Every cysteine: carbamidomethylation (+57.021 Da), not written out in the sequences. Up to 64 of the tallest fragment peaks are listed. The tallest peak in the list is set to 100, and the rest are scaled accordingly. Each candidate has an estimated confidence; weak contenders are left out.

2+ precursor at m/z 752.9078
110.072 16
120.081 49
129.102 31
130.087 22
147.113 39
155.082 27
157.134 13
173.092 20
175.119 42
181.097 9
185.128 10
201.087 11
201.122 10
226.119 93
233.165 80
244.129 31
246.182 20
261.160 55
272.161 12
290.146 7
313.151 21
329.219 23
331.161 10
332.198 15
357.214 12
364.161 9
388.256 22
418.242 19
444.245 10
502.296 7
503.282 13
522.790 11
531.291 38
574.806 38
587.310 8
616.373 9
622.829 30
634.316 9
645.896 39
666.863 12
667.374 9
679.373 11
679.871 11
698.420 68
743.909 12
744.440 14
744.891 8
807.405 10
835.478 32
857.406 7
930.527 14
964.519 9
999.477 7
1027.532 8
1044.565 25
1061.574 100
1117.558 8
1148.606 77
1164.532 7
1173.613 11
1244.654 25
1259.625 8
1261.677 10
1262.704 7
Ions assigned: [(147.113, "y1"), (246.182, "y2"), (388.256, "y4"), (503.282, "y5"), (616.373, "y6"), (930.527, "y9"), (1044.565, "y10"), (522.790, "y10++"), (1173.613, "y11"), (587.310, "y11++"), (1244.654, "y12"), (622.829, "y12++"), (679.373, "y13++"), (261.160, "b2"), (332.198, "b3"), (1117.558, "b10"), (1259.625, "b12"), (129.102, "y1-H2O"), (130.087, "y1-NH3"), (233.165, "a2"), (120.081, "F immonium"), (679.871, "y13++ iso1")]
ID: FLAENGEKIDAAVK (prob. 99%)
Modified residues: none
Calculated monoisotopic mass: 1503.7933 Da
Mass error: +5.1 ppm
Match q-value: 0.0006
Protein: Chaperone protein DnaK (dnaK, Q0RBC4)
Location: 522-535
Order not fixed by the main ion series: G6-K8
Likely interfering peptide: ATAISPEHPVLVDR/2 at m/z 752.91, with b2 173.092, y1 175.119, b3 244.129, y2 290.146, b4 357.214, b5 444.245, y4 502.296, y6 698.420, b8 807.405, y7 835.478, y8 964.519, y9 1061.574, y10 1148.606

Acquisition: The sample analysed here came from Frankia alni ACN14a. Conditions of this sample: strain: ACN14a. Proteins were proteolysed with trypsin. Acquired on Q Exactive.